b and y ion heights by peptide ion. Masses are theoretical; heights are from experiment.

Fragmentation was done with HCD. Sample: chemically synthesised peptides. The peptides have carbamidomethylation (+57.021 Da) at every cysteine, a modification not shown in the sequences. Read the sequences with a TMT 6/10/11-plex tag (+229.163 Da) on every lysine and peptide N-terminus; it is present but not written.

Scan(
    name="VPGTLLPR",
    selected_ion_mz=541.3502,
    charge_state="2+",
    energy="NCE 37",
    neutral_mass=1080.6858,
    m_z=[175.119, 272.172, 329.239, 377.235, 385.256, 483.313, 498.340, 584.361, 599.388, 656.409, 697.445, 753.462, 810.529],
    int=[8, 10, 55, 2, 2, 3, 1, 11, 1, 4, 20, 100, 15],
    ion=["y1", "y2", "b1", "y7++", "y3", "b3", "y4", "b4", "y5", "y6", "b5", "y7", "b6"]
)

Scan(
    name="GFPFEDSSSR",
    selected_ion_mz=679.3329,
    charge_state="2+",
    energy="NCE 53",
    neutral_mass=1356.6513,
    m_z=[175.119, 262.151, 287.192, 349.183, 434.260, 436.215, 531.313, 551.242, 678.381, 807.424],
    int=[59, 15, 100, 7, 95, 57, 5, 10, 10, 2],
    ion=["y1", "y2", "b1", "y3", "b2", "y4", "b3", "y5", "b4", "b5"]
)

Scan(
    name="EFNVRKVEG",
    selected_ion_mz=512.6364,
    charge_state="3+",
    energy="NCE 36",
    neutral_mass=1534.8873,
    m_z=[205.082, 304.150, 359.213, 409.258, 438.250, 458.793, 506.281, 515.814, 589.348, 620.324, 661.408, 719.393, 875.494],
    int=[4, 3, 40, 4, 20, 10, 51, 9, 71, 100, 52, 34, 15],
    ion=["y2", "y3", "b1", "y5++", "b5++", "y6++", "b2", "y7++", "y8++", "b3", "y4", "b4", "b5"]
)

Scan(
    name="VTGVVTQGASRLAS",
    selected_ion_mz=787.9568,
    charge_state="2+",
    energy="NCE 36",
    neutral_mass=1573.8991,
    m_z=[177.087, 290.171, 329.239, 430.286, 446.272, 487.308, 533.304, 586.376, 604.341, 643.375, 661.363, 685.445, 699.917, 735.435, 786.492, 789.421, 890.469, 914.551, 971.572, 989.537, 1042.609, 1088.606, 1129.641, 1145.627, 1246.675],
    int=[3, 2, 100, 30, 4, 29, 6, 56, 4, 66, 17, 53, 24, 46, 24, 11, 28, 14, 9, 24, 10, 6, 4, 25, 56],
    ion=["y2", "y3", "b1", "b2", "y4", "b3", "y5", "b4", "y6", "b11++", "y7", "b5", "b12++", "b13++", "b6", "y8", "y9", "b7", "b8", "y10", "b9", "y11", "b10", "y12", "y13"]
)